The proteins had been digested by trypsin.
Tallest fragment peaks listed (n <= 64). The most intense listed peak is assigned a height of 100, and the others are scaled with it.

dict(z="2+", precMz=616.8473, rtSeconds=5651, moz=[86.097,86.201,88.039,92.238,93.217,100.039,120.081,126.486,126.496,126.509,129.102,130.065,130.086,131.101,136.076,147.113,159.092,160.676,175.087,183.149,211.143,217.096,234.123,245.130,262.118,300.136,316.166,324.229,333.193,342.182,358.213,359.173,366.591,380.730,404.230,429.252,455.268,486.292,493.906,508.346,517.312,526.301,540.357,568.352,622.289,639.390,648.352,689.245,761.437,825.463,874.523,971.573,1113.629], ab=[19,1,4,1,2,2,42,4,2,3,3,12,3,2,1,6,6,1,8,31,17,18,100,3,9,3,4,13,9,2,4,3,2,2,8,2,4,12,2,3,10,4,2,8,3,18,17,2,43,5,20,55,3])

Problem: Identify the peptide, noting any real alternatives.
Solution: NFPLLMLAWK [confident]

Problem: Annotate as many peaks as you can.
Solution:
147.113	y1
333.193	y2
404.230	y3
517.312	y4
648.352	y5
761.437	y6
874.523	y7
971.573	y8
486.292	y8^2
262.118	b2
359.173	b3
129.102	y1-H2O
130.086	y1-NH3
316.166	y2-NH3
429.252	y7-NH3^2
234.123	a2
183.149	internal PL-CO
211.143	internal PL
245.130	internal FP
324.229	internal PLL
358.213	internal FPL
455.268	internal PLLM
568.352	internal PLLML
639.390	internal PLLMLA
86.097	imm(L/I)
120.081	imm(F)
159.092	imm(W)

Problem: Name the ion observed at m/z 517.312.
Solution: The ion at m/z 517.312 is y4, corresponding to the last 4 residues (LAWK), charge 1+.

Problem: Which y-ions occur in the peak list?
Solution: y1, y2, y3, y4, y5, y6, y7 and y8.

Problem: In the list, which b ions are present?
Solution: b2 and b3.